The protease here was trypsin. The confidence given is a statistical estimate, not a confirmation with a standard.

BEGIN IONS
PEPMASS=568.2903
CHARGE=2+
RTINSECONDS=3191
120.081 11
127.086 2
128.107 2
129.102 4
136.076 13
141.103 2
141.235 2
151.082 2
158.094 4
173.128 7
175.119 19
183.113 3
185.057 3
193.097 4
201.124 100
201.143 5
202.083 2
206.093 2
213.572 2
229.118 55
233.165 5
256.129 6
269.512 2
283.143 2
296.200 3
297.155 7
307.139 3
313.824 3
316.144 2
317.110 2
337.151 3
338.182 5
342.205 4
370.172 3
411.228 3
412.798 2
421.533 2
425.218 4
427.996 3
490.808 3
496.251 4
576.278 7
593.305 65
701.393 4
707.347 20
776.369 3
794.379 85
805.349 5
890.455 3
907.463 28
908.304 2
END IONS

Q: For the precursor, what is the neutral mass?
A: Subtract 1.00728 from the m/z and multiply the result by 2: 1134.566 Da.

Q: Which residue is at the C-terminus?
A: The residue is arginine (R).

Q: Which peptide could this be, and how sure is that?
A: DLISNPASYR, 99%

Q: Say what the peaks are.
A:
y1 +R 175.119
y2 +Y 338.182
y3 +S 425.218
y4 +A 496.251
y5 +P 593.305
y5++ 297.155
y6 +N 707.347
y7 +S 794.379
y8 +I 907.463
b2 +DL 229.118
b3 +I 342.205
y1-NH3 158.094
y5-NH3 576.278
y7-H2O 776.369
b4-H2O 411.228
a2 201.124
internal SN 202.083
internal PAS 256.129
internal NPA 283.143
internal SNPA 370.172
Imm-Y 136.076

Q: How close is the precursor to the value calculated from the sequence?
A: m/z (calc) = 568.2907; error = -0.8 ppm.

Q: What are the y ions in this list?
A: y1, y2, y3, y4, y5, y6, y7 and y8.

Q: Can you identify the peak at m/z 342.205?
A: m/z 342.205 corresponds to b3, i.e. the first 3 residues (DLI), charge 1+.